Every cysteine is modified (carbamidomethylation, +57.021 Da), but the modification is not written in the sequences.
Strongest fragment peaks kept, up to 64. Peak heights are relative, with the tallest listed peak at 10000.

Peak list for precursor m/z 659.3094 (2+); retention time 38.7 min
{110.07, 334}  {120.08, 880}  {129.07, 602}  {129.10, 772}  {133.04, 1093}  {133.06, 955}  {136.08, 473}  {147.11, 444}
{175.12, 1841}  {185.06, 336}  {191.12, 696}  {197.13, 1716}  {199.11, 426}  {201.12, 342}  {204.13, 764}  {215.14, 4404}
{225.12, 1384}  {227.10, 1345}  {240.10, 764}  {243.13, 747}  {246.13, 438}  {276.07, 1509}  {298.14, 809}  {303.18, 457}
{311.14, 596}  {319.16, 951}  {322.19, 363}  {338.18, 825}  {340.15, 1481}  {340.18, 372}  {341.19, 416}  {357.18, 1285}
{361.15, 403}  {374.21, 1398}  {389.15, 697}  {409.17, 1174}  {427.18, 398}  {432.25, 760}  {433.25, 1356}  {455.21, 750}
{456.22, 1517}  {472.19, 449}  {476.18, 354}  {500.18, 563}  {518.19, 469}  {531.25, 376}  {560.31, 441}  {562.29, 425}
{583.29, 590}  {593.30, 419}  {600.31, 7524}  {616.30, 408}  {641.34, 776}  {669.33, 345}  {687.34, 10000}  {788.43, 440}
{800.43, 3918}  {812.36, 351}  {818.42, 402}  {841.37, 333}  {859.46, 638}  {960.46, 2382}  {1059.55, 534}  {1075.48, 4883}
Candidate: EIDCLSPEAQR
Reliability: 0.99
PTMs: only the fixed ones | Calculated monoisotopic mass: 1316.6031 Da | Cleavages seen: 8 of 10 | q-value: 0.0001 | Observed mass: 1316.604 Da
Peak labels: 133.04 is imm(C(cam)), 175.12 is y1, 199.11 is int(PE-CO), 201.12 is int(LS), 215.14 is a2, 225.12 is b2-H2O, 227.10 is int(PE), 243.13 is b2, 276.07 is int(DC), 298.14 is int(PEA), 303.18 is y2, 340.15 is b3-H2O, 361.15 is int(CLS), 374.21 is y3, 389.15 is int(IDC), 476.18 is int(DCLS), 500.18 is b4-H2O, 518.19 is b4, 583.29 is y5-NH3, 600.31 is y5, 669.33 is y6-H2O, 687.34 is y6, 800.43 is y7, 960.46 is y8, 1075.48 is y9

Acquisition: The biological source of the sample is Mus musculus. Experimental condition: strain: Min6; material: pancreatic beta cell line cells; treatment: anti-Flag pull-down; extract: Flag immunoprecipitation eluate. The digest was prepared with trypsin. MS2 spectra: HCD, acquired on Orbitrap Fusion Lumos.